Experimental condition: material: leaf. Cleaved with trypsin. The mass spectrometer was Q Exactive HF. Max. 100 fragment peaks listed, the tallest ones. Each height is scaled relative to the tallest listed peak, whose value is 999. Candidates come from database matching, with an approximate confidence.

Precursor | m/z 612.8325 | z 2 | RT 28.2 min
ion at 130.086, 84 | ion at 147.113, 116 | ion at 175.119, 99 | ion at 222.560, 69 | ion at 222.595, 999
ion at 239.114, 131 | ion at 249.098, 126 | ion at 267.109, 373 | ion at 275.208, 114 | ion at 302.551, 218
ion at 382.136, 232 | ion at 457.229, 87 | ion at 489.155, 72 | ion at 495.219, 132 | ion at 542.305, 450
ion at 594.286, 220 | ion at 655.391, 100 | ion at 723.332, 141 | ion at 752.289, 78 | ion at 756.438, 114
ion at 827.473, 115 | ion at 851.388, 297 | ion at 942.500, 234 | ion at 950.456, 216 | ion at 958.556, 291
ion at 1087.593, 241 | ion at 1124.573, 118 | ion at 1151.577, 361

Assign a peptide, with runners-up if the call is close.
1) HEDIVEQVKK (confidence 99%)

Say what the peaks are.
m/z 130.086: y1-NH3
m/z 147.113: y1
m/z 239.114: a2
m/z 249.098: b2-H2O
m/z 267.109: b2
m/z 275.208: y2
m/z 382.136: b3
m/z 457.229: internal EDIV
m/z 495.219: b4
m/z 594.286: b5
m/z 723.332: b6
m/z 851.388: b7
m/z 950.456: b8
m/z 958.556: y8
m/z 1087.593: y9

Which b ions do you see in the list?
b2, b3, b4, b5, b6, b7 and b8.

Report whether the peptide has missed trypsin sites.
1, namely after K9.